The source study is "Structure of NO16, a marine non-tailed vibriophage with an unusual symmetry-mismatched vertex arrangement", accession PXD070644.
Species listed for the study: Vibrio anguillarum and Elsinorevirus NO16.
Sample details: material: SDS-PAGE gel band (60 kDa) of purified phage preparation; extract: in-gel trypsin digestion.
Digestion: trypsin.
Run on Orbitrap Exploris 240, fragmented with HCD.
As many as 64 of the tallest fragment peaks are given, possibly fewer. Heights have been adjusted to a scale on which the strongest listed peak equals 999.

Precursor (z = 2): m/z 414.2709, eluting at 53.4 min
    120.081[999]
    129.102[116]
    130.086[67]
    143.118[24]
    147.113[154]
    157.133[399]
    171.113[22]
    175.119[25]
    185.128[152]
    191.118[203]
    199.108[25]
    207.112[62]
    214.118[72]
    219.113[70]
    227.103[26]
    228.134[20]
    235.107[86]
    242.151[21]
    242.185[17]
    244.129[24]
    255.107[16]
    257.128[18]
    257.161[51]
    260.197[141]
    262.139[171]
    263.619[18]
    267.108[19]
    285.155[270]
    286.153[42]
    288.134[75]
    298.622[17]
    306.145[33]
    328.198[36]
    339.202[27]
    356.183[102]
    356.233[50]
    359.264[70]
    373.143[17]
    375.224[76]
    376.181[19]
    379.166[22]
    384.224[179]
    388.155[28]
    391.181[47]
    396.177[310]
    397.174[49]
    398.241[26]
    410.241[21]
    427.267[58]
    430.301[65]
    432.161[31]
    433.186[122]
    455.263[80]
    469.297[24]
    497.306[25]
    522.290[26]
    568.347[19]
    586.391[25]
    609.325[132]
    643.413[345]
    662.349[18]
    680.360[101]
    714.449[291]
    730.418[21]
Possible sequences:
  LAGGVAVIK	firm
Elemental formula: C38H70N10O10; Precursor mass error: -0.5 ppm; Explained intensity: 38%; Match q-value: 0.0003; Precursor neutral mass: 826.527 Da; Residues the ladder does not order: G4-V5
Fragment ions:
    120.081[999] ?
    129.102[116] y1-H2O
    130.086[67] y1-NH3
    143.118[24] ?
    147.113[154] y1
    157.133[399] a2
    171.113[22] ?
    175.119[25] ?
    185.128[152] b2
    191.118[203] ?
    199.108[25] ?
    207.112[62] ?
    214.118[72] internal-GGV
    219.113[70] ?
    227.103[26] ?
    228.134[20] internal-GVA
    235.107[86] ?
    242.151[21] b3
    242.185[17] y2-H2O
    244.129[24] ?
    255.107[16] ?
    257.128[18] ?
    257.161[51] ?
    260.197[141] y2
    262.139[171] ?
    263.619[18] ?
    267.108[19] ?
    285.155[270] internal-AGGV
    286.153[42] ?
    288.134[75] ?
    298.622[17] ?
    306.145[33] ?
    328.198[36] ?
    339.202[27] ?
    356.183[102] ?
    356.233[50] ?
    359.264[70] y3
    373.143[17] ?
    375.224[76] ?
    376.181[19] ?
    379.166[22] ?
    384.224[179] ?
    388.155[28] ?
    391.181[47] ?
    396.177[310] ?
    397.174[49] ?
    398.241[26] b5
    410.241[21] ?
    427.267[58] ?
    430.301[65] y4
    432.161[31] ?
    433.186[122] ?
    455.263[80] ?
    469.297[24] ?
    497.306[25] ?
    522.290[26] ?
    568.347[19] b7
    586.391[25] y6
    609.325[132] ?
    643.413[345] y7
    662.349[18] ?
    680.360[101] ?
    714.449[291] y8
    730.418[21] ?